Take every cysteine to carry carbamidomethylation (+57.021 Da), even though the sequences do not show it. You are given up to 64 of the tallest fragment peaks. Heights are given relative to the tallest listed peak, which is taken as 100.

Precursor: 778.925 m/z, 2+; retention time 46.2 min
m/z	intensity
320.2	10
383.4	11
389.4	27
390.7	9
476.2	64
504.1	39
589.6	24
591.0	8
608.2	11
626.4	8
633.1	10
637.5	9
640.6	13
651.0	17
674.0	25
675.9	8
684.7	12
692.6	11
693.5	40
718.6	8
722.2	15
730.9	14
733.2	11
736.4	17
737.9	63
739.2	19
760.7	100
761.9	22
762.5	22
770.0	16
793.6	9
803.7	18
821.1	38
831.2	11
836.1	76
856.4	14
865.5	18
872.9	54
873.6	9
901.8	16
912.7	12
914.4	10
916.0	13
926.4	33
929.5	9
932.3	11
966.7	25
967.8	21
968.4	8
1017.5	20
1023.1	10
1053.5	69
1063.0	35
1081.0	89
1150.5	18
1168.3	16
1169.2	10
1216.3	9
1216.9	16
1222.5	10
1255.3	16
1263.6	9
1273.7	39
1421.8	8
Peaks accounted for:
y3: 389.4
y4: 476.2
y6: 736.4
y7: 865.5
y8: 966.7
y9: 1053.5
y11: 1273.7
y11 2+: 637.5
b5: 504.1
b9: 968.4
b11-H2O: 1150.5
b12-H2O: 1263.6
p-H2O 2+: 770.0
Suggested sequence: GLIGYSTEFLSITR, probability 0.99
PTMs: none | Molecular formula: C71H113N17O22 | Intensity explained: 25% | Backbone bonds with an ion: 8 of 13 | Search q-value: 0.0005 | Observed mass: 1555.835 Da | Order not shown by the fragments: G1-I3, G4-Y5, I12-R14

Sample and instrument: The sample was obtained from Trichococcus patagoniensis. Conditions of this sample: strain: DSM 18806T; material: cells; treatment: growth at 30 °C; extract: French press lysate, in-gel tryptic digest; fraction: gel slice a. The proteins had been digested by trypsin. Fragmentation by CID; spectra measured on LTQ Orbitrap. MS2 resolution: low (0.5 m/z tolerance).